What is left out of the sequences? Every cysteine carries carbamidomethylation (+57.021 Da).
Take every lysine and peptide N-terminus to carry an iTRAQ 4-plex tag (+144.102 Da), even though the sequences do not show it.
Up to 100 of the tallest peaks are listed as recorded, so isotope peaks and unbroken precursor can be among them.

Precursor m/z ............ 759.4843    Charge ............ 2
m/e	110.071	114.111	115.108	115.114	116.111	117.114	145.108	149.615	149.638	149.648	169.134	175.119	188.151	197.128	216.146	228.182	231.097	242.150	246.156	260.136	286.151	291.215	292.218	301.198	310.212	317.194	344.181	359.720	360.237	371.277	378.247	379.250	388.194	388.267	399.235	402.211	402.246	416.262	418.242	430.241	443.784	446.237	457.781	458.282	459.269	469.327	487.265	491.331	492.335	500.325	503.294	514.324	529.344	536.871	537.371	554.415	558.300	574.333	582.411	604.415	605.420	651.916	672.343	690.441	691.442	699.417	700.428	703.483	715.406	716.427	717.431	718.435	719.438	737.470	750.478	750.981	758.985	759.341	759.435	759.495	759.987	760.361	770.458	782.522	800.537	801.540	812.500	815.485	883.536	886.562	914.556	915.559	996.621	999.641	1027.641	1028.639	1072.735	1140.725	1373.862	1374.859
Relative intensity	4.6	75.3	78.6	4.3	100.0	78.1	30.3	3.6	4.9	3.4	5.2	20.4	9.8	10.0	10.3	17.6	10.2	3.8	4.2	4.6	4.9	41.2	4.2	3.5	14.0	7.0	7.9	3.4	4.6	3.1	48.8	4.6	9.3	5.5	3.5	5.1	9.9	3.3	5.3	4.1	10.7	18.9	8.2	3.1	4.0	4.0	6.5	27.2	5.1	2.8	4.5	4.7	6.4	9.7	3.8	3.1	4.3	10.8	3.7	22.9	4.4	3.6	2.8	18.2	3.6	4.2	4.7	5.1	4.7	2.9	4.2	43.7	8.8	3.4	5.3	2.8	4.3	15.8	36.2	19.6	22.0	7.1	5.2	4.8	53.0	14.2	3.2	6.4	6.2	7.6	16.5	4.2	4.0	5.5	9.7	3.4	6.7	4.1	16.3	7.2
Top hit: ATEKPVLLSK
Confidence: 99%
Modifications: only the fixed ones; Chemical formula: C61[13C]9H124N15[15N]3O18; Precursor mass error: -0.9 ppm; Cleavages seen: 9 of 9; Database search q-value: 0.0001; Protein match: Hypoxia up-regulated protein 1 (Hyou1, Q9JKR6); Observed mass: 1516.954 Da; Specificity: one end was not made by the enzyme; Order not shown by the fragments: none
Identified fragments:
- tag reporter, 116.111
- tag reporter, 115.108
- tag reporter, 117.114
- tag reporter, 114.111
- y6, 800.537
- y2, 378.247
- b4, 718.435
- y1, 291.215
- whole tag, 145.108
- y3, 491.331
- y4, 604.415
- b3, 446.237
- a4, 690.441
- b6, 914.556
- y6 isotope, 801.540
- int PVL, 310.212
- b1, 216.146
- int TE, 231.097
- int PV, 197.128
- int EK, 402.246
- a1, 188.151
- b7, 1027.641
- y7²⁺, 536.871
- b4 isotope, 719.438
- b6²⁺, 457.781
- a6, 886.562
- b2, 317.194
- y7, 1072.735
- b5, 815.485
- a7, 999.641
- a3, 418.242
- precursor-H2O²⁺, 750.478
- int PV-CO, 169.134
- y3 isotope, 492.335
- y5, 703.483
- y6-H2O, 782.522
- b7²⁺, 514.324
- b4-H2O, 700.428
- y2 isotope, 379.250
- y2-H2O, 360.237
- int TEK, 503.294
- y4 isotope, 605.420
- tag reporter, 115.114
- y1 isotope, 292.218
- b6 isotope, 915.559
- b8, 1140.725
- int KPV, 469.327
- y7²⁺ isotope, 537.371
- int KPVL, 582.411
- y9²⁺, 651.916
- a4 isotope, 691.442
- b7 isotope, 1028.639
- b6²⁺ isotope, 458.282
- precursor-H2O²⁺ isotope, 750.981

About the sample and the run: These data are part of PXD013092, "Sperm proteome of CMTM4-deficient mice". The sample analysed here came from Mus musculus. Sample conditions: material: sperm; itraq mix: Cmtm4 knockout and wild type. Protease used: trypsin. Instrument used: Q Exactive.